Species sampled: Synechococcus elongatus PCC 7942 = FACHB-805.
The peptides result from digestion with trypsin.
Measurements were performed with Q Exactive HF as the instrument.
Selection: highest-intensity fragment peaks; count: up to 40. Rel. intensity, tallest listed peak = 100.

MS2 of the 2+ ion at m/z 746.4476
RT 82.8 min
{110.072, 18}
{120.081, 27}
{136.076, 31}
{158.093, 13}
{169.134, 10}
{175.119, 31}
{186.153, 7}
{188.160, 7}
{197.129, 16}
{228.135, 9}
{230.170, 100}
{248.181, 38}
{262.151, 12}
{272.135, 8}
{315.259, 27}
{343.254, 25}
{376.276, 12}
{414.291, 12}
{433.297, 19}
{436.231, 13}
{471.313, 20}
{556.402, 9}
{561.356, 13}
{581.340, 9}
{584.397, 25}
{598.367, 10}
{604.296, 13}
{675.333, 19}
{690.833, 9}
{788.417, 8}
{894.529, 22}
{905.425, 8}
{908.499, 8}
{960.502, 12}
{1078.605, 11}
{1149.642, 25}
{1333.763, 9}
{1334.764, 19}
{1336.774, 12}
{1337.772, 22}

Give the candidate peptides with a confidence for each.
1. (+229.16)-IAGIYFPVLNR | firm

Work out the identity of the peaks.
120.081,Imm-F
136.076,Imm-Y
158.093,y1-17
169.134,PV-28 internal
175.119,y1
197.129,PV internal
228.135,LN internal
230.170,intact tag
272.135,y2-17
315.259,a1
343.254,b1
414.291,b2
471.313,b3
556.402,a4
581.340,y5-17
584.397,b4
598.367,y5
894.529,b6
908.499,y7
1078.605,y9
1149.642,y10

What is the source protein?
heme oxygenase (biliverdin-producing) (Synpcc7942_1858, Q9Z3G6), residues 66 to 76.